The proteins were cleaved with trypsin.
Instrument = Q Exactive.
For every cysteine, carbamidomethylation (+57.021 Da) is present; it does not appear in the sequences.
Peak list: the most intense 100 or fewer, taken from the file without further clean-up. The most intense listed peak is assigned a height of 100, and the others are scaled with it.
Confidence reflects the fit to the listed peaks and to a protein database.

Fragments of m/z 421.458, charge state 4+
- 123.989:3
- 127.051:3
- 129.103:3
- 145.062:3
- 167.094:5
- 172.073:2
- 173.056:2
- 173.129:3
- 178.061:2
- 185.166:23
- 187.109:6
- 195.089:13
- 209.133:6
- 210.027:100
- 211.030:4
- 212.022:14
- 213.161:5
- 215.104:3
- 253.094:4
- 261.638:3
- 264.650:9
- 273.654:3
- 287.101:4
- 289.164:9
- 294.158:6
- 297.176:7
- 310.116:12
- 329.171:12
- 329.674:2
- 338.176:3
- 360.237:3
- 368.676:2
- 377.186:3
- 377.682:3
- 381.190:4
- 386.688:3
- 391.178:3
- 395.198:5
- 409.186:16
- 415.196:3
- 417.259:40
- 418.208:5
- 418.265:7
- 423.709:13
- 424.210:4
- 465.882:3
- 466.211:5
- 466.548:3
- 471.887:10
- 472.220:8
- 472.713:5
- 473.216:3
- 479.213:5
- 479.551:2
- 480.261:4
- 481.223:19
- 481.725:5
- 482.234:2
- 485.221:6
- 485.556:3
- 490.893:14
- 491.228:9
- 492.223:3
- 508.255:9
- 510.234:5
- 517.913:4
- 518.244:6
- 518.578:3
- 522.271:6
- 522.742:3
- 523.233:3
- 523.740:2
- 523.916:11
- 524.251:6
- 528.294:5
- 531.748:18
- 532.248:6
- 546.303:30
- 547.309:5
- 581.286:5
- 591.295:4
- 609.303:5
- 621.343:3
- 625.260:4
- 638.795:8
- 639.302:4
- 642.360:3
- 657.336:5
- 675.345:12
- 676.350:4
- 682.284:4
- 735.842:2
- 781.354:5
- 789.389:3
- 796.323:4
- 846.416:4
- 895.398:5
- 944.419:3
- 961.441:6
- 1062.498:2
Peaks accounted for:
360.237 → y3 +GRK
417.259 → y4 +G
209.133 → y4++
546.303 → y5 +E
273.654 → y5++
675.345 → y6 +E
338.176 → y6++
789.389 → y7 +N
395.198 → y7++
846.416 → y8 +G
423.709 → y8++
961.441 → y9 +N[Deamidated]
481.223 → y9++
1062.498 → y10 +T
531.748 → y10++
581.286 → y11++ +V
638.795 → y12++ +D
471.887 → y13+++ +H
735.842 → y14++ +G
490.893 → y14+++
523.916 → y15+++ +V
213.161 → b2 +IV
522.271 → b5 +GHD
261.638 → b5++
621.343 → b6 +V
129.103 → y1-H2O
528.294 → y5-H2O
264.650 → y5-H2O++
657.336 → y6-H2O
329.171 → y6-H2O++
386.688 → y7-NH3++
415.196 → y8-NH3++
944.419 → y9-NH3
472.713 → y9-NH3++
522.742 → y10-H2O++
523.233 → y10-NH3++
185.166 → a2
145.062 → int(N[Deamidated]G-CO)
167.094 → int(GH-CO)
172.073 → int(GN)
173.056 → int(N[Deamidated]G)
187.109 → int(DV-CO)
195.089 → int(GH)
215.104 → int(DV)
253.094 → int(HD)
287.101 → int(N[Deamidated]GN)
294.158 → int(VGH)
310.116 → int(GHD)
409.186 → int(VGHD)
329.674 → y6-H2O++ 13C
418.265 → y4 13C
424.210 → y8++ 13C
472.220 → y13+++ 13C
473.216 → y9-NH3++ 13C
481.725 → y9++ 13C
491.228 → y14+++ 13C
524.251 → y15+++ 13C
532.248 → y10++ 13C
547.309 → y5 13C
639.302 → y12++ 13C
676.350 → y6 13C
Interpretation: IVGHDVTN[Deamidated]GNEEGGRK 99%
Mods: deamidation on N8; Elemental formula: C68H111N23O27; Neutral mass: 1681.803 Da; Order not fixed by the main ion series: G14-K16